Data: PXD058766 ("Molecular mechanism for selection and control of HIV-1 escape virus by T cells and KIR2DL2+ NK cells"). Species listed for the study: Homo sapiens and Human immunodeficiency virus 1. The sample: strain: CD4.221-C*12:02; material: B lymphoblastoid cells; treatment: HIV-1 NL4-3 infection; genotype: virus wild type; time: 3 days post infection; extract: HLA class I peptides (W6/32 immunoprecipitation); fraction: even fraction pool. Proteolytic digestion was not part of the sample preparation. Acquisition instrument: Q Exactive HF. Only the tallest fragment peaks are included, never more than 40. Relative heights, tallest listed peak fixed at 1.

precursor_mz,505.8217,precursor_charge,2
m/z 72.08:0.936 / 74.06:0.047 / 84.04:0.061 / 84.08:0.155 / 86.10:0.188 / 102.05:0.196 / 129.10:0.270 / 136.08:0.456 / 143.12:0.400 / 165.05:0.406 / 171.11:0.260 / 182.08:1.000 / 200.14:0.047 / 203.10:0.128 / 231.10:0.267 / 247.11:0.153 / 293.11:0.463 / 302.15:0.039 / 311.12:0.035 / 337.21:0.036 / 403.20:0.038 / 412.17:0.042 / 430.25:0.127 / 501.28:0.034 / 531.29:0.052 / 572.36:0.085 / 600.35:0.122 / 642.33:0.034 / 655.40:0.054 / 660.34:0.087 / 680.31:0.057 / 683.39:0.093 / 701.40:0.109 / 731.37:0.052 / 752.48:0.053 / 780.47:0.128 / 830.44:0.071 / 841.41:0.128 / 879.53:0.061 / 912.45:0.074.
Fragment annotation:
y6 655.40
b2 +KA 200.14
b7 780.47
b8 +V 879.53
a7 752.48
imm. V 72.08
imm. K-NH3 84.08
imm. L/I 86.10
Possible identities:
1) KARDIPVVI, probability 95%
PTMs: none; Formula: C46H83N13O12; Cleavages seen: 4 of 8; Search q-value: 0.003; From protein: ATP-dependent (S)-NAD(P)H-hydrate dehydratase (NAXD, Q8IW45); Protein positions: 172-180; Species: Homo sapiens; Order not shown by the fragments: K1-A2, D4-V7